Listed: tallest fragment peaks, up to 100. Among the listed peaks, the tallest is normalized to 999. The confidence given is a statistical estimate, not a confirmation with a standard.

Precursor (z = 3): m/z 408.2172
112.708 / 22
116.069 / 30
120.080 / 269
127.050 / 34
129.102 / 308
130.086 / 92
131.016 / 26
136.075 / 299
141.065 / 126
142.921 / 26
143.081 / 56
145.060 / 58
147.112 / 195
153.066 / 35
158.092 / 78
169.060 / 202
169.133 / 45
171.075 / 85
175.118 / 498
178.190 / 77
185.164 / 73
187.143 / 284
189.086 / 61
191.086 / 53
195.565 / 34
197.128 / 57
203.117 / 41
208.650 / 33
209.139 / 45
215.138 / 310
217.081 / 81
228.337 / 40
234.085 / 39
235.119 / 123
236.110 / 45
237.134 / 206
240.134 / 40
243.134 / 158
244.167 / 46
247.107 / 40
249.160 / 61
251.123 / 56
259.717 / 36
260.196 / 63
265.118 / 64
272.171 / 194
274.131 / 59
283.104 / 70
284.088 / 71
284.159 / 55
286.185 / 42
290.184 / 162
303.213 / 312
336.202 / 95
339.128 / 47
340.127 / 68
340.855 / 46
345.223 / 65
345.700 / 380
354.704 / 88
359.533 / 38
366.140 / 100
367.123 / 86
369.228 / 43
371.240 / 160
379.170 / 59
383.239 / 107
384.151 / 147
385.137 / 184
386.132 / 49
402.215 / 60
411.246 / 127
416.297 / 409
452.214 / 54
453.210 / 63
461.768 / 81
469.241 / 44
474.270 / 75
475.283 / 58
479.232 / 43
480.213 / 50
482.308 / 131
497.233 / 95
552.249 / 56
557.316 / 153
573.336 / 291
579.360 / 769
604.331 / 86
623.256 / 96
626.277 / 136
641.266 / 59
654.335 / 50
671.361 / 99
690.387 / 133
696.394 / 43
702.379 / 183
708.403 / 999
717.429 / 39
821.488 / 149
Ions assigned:
| m/z | ion |
|---|---|
| 175.118 | y1 |
| 303.213 | y2 |
| 416.297 | y3 |
| 208.650 | y3^2 |
| 579.360 | y4 |
| 290.184 | y4^2 |
| 708.403 | y5 |
| 354.704 | y5^2 |
| 821.488 | y6 |
| 411.246 | y6^2 |
| 461.768 | y7^2 |
| 286.185 | y2-NH3 |
| 690.387 | y5-H2O |
| 345.700 | y5-H2O^2 |
| 169.060 | b2-NH3 |
| 283.104 | b3-H2O |
| 284.088 | b3-NH3 |
| 384.151 | b4-H2O |
| 385.137 | b4-NH3 |
| 497.233 | b5-H2O |
| 626.277 | b6-H2O |
| 158.092 | a2 |
| 402.215 | parent-H2O^3 |
| 187.143 | int TI-CO |
| 189.086 | int DT-CO |
| 197.128 | int TI-H2O |
| 215.138 | int TI |
| 217.081 | int DT |
| 243.134 | int IE |
| 136.075 | imm. Y |
Rank 1: QGDTIEYLKR - 99%
Modified residues: none | Molecular formula: C53H87N15O18 | Monoisotopic mass: 1221.6354 Da | Share of listed intensity explained: 54% | Organism: Homo sapiens | Neutral mass: 1221.630 Da | Order not fixed by the main ion series: Q1-D3
Likely interfering peptide: HPGSFDVVHVK [z=3] - y1 147.112, b2 235.119, b4 379.170, y3 383.239, y4 482.308, b6 641.266

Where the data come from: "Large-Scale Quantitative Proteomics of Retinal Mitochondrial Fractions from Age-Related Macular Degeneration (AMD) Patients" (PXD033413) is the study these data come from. The sample was obtained from Homo sapiens. Sample conditions: material: retinal pigment epithelium, organelle-enriched fraction; clinical group: early AMD (Minnesota Grading System stage 2). Protease for the digest: trypsin. Tandem mass spectra were obtained on Orbitrap Fusion Lumos.